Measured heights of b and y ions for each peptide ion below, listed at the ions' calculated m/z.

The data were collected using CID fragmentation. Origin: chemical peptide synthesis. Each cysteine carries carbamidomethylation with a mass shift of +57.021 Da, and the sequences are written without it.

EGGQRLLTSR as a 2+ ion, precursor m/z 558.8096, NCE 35
- 175.119	4 (y1)
- 187.071	1 (b2)
- 244.093	1 (b3)
- 262.151	4 (y2)
- 295.187	1 (y5 2+)
- 321.172	1 (b6 2+)
- 363.199	11 (y3)
- 372.151	1 (b4)
- 373.238	1 (y6 2+)
- 377.714	1 (b7 2+)
- 428.238	2 (b8 2+)
- 437.267	2 (y7 2+)
- 471.754	1 (b9 2+)
- 476.283	15 (y4)
- 494.288	100 (y9 2+)
- 528.253	8 (b5)
- 589.367	15 (y5)
- 641.337	2 (b6)
- 745.468	1 (y6)
- 754.421	8 (b7)
- 855.468	4 (b8)
- 873.526	2 (y7)
- 930.548	1 (y8)
- 942.500	7 (b9)
- 987.569	2 (y9)

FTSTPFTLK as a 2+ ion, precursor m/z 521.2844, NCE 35
- 147.113	1 (y1)
- 249.123	32 (b2)
- 260.197	1 (y2)
- 303.186	1 (y5 2+)
- 336.155	1 (b3)
- 361.245	1 (y3)
- 397.226	1 (y7 2+)
- 437.203	3 (b4)
- 447.750	1 (y8 2+)
- 508.313	1 (y4)
- 605.366	17 (y5)
- 681.324	1 (b6)
- 706.413	7 (y6)
- 782.372	1 (b7)
- 793.445	100 (y7)
- 894.493	6 (y8)
- 895.456	3 (b8)

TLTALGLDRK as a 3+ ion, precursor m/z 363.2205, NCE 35
- 147.113	2 (y1)
- 152.111	20 (y2 2+)
- 209.624	2 (y3 2+)
- 215.139	100 (b2)
- 266.166	3 (y4 2+)
- 294.677	7 (y5 2+)
- 303.214	9 (y2)
- 316.187	4 (b3)
- 351.219	67 (y6 2+)
- 386.737	22 (y7 2+)
- 387.224	22 (b4)
- 418.241	5 (y3)
- 471.274	6 (b9 2+)
- 493.803	19 (y9 2+)
- 500.308	1 (b5)
- 531.325	1 (y4)
- 557.329	1 (b6)
- 588.346	4 (y5)
- 670.413	1 (b7)
- 701.430	1 (y6)
- 772.468	1 (y7)
- 785.440	2 (b8)

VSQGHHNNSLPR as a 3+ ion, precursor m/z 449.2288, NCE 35
- 175.119	3 (y1)
- 187.108	8 (b2)
- 193.132	1 (y3 2+)
- 255.127	1 (b5 2+)
- 272.172	6 (y2)
- 293.669	1 (y5 2+)
- 315.166	1 (b3)
- 323.656	2 (b6 2+)
- 350.690	2 (y6 2+)
- 372.188	9 (b4)
- 380.678	4 (b7 2+)
- 385.256	7 (y3)
- 419.220	13 (y7 2+)
- 437.699	29 (b8 2+)
- 472.288	13 (y4)
- 481.215	3 (b9 2+)
- 487.749	7 (y8 2+)
- 509.247	3 (b5)
- 516.260	34 (y9 2+)
- 537.757	3 (b10 2+)
- 580.289	34 (y10 2+)
- 586.284	9 (b11 2+)
- 586.331	9 (y5)
- 623.805	100 (y11 2+)
- 646.306	3 (b6)
- 700.374	4 (y6)
- 760.349	1 (b7)
- 837.433	2 (y7)

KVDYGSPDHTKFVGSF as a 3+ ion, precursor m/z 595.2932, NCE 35
- 166.086	1 (y1)
- 228.171	3 (b2)
- 253.118	7 (y2)
- 282.145	1 (b5 2+)
- 310.140	3 (y3)
- 343.198	7 (b3)
- 374.187	1 (b7 2+)
- 393.213	1 (y7 2+)
- 409.208	3 (y4)
- 461.743	14 (y8 2+)
- 500.230	9 (b9 2+)
- 506.261	6 (b4)
- 519.256	3 (y9 2+)
- 550.754	6 (b10 2+)
- 556.277	3 (y5)
- 563.282	2 (b5)
- 567.783	13 (y10 2+)
- 611.299	2 (y11 2+)
- 614.801	4 (b11 2+)
- 639.809	9 (y12 2+)
- 650.314	6 (b6)
- 684.372	10 (y6)
- 688.336	5 (b12 2+)
- 721.341	41 (y13 2+)
- 737.870	26 (b13 2+)
- 747.367	3 (b7)
- 766.381	20 (b14 2+)
- 778.854	77 (y14 2+)
- 785.419	15 (y7)
- 809.897	49 (b15 2+)
- 828.389	100 (y15 2+)
- 862.394	17 (b8)
- 922.478	3 (y8)
- 999.453	1 (b9)
- 1037.505	1 (y9)
- 1100.501	2 (b10)
- 1134.558	3 (y10)
- 1221.590	1 (y11)
- 1278.611	1 (y12)
- 1375.664	1 (b12)

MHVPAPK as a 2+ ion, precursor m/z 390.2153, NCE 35
- 147.113	8 (y1)
- 233.118	9 (b4 2+)
- 244.166	31 (y2)
- 256.166	1 (y5 2+)
- 268.636	2 (b5 2+)
- 269.107	92 (b2)
- 315.203	4 (y3)
- 317.163	5 (b6 2+)
- 324.695	49 (y6 2+)
- 368.175	88 (b3)
- 412.255	72 (y4)
- 465.228	3 (b4)
- 511.324	100 (y5)
- 536.265	27 (b5)
- 633.318	9 (b6)
- 648.383	18 (y6)

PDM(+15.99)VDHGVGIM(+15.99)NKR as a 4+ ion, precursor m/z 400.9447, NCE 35
- 139.757	1 (y3 3+)
- 152.111	1 (y2 2+)
- 175.119	9 (y1)
- 188.769	1 (y4 3+)
- 209.132	2 (y3 2+)
- 213.087	11 (b2)
- 226.464	2 (y5 3+)
- 245.471	2 (y6 3+)
- 278.494	1 (y7 3+)
- 282.650	9 (y4 2+)
- 297.501	1 (y8 3+)
- 303.214	5 (y2)
- 339.192	5 (y5 2+)
- 343.187	74 (y9 3+)
- 356.142	32 (b6 2+)
- 360.122	8 (b3)
- 367.703	32 (y6 2+)
- 381.529	17 (y10 3+)
- 414.552	17 (y11 3+)
- 417.237	30 (y7 2+)
- 417.257	30 (y3)
- 434.187	4 (b8 2+)
- 445.747	97 (y8 2+)
- 459.191	15 (b4)
- 462.698	25 (b9 2+)
- 463.564	59 (y12 3+)
- 476.220	8 (b13 3+)
- 501.906	100 (y13 3+)
- 514.277	15 (y9 2+)
- 519.240	16 (b10 2+)
- 564.292	9 (y4)
- 571.790	18 (y10 2+)
- 574.218	18 (b5)
- 592.757	3 (b11 2+)
- 621.325	15 (y11 2+)
- 649.779	2 (b12 2+)
- 677.376	1 (y5)
- 711.277	1 (b6)
- 734.398	4 (y6)
- 752.356	1 (y13 2+)
- 768.298	1 (b7)
- 833.466	1 (y7)
- 867.367	1 (b8)
- 890.488	1 (y8)
- 924.388	2 (b9)
- 1037.472	1 (b10)

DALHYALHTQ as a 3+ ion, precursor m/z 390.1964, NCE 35
- 147.076	4 (y1)
- 187.071	15 (b2)
- 219.111	1 (b4 2+)
- 248.124	2 (y2)
- 285.156	1 (y5 2+)
- 300.155	2 (b3)
- 336.161	3 (b6 2+)
- 366.687	3 (y6 2+)
- 392.703	1 (b7 2+)
- 435.217	12 (y7 2+)
- 437.214	1 (b4)
- 461.233	3 (b8 2+)
- 491.759	100 (y8 2+)
- 498.267	8 (y4)
- 511.756	10 (b9 2+)
- 527.277	7 (y9 2+)
- 569.304	1 (y5)
- 600.278	1 (b5)
- 671.315	1 (b6)
- 732.367	3 (y6)
- 784.399	1 (b7)
- 869.426	1 (y7)
- 921.458	1 (b8)